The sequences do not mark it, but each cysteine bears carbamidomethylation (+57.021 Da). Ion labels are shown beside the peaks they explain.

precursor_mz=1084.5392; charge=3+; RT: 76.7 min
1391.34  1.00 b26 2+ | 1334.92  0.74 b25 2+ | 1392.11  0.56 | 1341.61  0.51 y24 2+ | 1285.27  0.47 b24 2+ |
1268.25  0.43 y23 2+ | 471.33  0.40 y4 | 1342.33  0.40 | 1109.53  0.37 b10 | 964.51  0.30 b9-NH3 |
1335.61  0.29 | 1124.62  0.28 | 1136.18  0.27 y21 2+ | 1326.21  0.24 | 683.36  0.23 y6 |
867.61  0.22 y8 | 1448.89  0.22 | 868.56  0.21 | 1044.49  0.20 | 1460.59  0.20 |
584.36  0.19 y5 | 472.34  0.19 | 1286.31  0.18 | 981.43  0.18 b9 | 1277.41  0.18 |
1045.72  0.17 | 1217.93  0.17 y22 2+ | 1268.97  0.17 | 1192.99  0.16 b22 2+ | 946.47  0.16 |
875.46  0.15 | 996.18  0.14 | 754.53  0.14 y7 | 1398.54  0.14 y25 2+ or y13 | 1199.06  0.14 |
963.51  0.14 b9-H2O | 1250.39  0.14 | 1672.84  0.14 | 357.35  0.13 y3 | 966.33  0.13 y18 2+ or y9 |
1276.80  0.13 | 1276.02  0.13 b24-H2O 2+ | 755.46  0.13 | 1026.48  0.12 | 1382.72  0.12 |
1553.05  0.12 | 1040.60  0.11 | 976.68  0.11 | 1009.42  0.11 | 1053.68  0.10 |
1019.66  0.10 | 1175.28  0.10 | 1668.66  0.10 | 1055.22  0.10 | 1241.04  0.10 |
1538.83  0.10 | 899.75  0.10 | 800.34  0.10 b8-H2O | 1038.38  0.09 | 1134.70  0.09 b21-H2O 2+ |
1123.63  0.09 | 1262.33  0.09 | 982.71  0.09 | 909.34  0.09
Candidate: GANTLIFTYQPDSNDSESTEDVLAVINPLK
Probability: 90%
Protein: Dynein heavy chain (TCDM_06634, V5AWC6) | Residues: 62-91 | Species: Trypanosoma cruzi | Neutral mass: 3250.596 Da | Order not fixed by the main ion series: G1-I6, P11-V22, P28-K30

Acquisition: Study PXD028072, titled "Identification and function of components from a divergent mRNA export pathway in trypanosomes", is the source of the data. Taxon: Trypanosoma cruzi Dm28c. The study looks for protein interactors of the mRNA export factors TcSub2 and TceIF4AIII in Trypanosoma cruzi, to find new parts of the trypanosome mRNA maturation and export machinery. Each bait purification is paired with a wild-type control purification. The sample: strain: Dm28c; genotype: wild type. Proteolysis: trypsin. Source instrument: LTQ Orbitrap XL ETD. MS2 resolution: low (0.5 m/z tolerance).